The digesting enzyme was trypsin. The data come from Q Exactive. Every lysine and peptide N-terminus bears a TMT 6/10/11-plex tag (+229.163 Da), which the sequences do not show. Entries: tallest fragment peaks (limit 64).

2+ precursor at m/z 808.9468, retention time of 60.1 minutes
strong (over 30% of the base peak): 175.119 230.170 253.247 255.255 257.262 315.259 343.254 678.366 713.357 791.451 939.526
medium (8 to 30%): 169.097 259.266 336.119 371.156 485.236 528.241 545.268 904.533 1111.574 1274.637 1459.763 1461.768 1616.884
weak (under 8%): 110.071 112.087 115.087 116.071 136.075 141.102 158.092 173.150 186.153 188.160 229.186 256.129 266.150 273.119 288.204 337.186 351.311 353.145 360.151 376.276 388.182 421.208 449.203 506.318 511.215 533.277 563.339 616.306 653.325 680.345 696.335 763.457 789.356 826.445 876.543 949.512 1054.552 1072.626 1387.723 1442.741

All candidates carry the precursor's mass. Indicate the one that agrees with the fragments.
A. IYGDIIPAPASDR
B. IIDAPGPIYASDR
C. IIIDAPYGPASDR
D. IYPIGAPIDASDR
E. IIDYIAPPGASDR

A, that is, IYGDIIPAPASDR.

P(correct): 0.99
Labelled peaks:
ion	m/z
imm R-NH3	112.087
imm Y	136.075
internal PA-CO	141.102
y1-NH3	158.092
internal PA	169.097
y1	175.119
tag ion	230.170
internal PAS	256.129
internal PAP	266.150
y2-NH3	273.119
a1	315.259
internal YGD	336.119
internal PAPA	337.186
b1	343.254
y3-NH3	360.151
internal PASD	371.156
internal YGDI	449.203
b2	506.318
y5-NH3	528.241
y5	545.268
b3	563.339
y6	616.306
b4	678.366
y7-NH3	696.335
y7	713.357
a5	763.457
b5	791.451
y8	826.445
a6	876.543
b6	904.533
y9	939.526
y10	1054.552
b8	1072.626
y11	1111.574
y12	1274.637
parent	1616.884